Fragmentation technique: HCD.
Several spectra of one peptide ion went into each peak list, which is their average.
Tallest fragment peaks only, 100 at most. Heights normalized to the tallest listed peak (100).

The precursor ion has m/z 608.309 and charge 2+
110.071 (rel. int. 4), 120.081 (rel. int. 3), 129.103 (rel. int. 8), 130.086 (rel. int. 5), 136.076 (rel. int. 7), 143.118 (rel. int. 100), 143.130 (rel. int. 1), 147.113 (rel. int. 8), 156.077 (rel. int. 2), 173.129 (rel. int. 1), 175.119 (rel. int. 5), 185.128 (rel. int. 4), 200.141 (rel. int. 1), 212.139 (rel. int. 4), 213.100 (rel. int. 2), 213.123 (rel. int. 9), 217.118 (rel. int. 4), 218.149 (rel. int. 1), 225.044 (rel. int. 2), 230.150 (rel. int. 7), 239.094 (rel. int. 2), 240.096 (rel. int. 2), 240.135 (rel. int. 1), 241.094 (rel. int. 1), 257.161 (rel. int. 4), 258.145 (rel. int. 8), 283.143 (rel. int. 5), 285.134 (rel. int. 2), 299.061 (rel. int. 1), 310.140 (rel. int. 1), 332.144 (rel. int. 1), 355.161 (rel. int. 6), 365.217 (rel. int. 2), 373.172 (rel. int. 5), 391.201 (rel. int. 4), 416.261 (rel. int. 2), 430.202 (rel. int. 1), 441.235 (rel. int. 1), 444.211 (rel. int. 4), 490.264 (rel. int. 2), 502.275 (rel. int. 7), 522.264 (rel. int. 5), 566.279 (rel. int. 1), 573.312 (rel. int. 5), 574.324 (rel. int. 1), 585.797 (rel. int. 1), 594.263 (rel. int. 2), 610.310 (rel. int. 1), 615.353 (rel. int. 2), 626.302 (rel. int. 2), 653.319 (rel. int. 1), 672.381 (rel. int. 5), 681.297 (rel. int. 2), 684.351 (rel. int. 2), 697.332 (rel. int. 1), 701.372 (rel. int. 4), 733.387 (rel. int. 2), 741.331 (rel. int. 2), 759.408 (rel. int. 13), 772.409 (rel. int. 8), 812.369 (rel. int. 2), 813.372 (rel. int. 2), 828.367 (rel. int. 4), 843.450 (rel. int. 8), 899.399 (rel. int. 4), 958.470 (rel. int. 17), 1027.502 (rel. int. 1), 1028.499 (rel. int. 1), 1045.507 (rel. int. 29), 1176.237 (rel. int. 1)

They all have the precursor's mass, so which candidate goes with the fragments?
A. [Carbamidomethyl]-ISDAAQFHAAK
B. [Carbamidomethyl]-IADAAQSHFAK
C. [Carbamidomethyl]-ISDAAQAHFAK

C. b and y ions matched to peaks: 11 for A, 5 for B and 13 for C.

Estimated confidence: 0.99
Marked peaks:
143.118,a1
1045.507,y10
958.470,y9
147.113,y1
772.409,y7
258.145,b2
843.450,y8
129.103,y1-H2O
230.150,a2
502.275,y4
355.161,b3-H2O
373.172,b3
573.312,y5
130.086,y1-NH3
444.211,b4
110.071,H immonium
701.372,y6
120.081,F immonium
365.217,y3
285.134,int(HF)
684.351,y6-NH3
218.149,y2
1028.499,y10-H2O+i
240.135,b2-H2O
1027.502,y10-H2O
574.324,y5+i
200.141,y2-H2O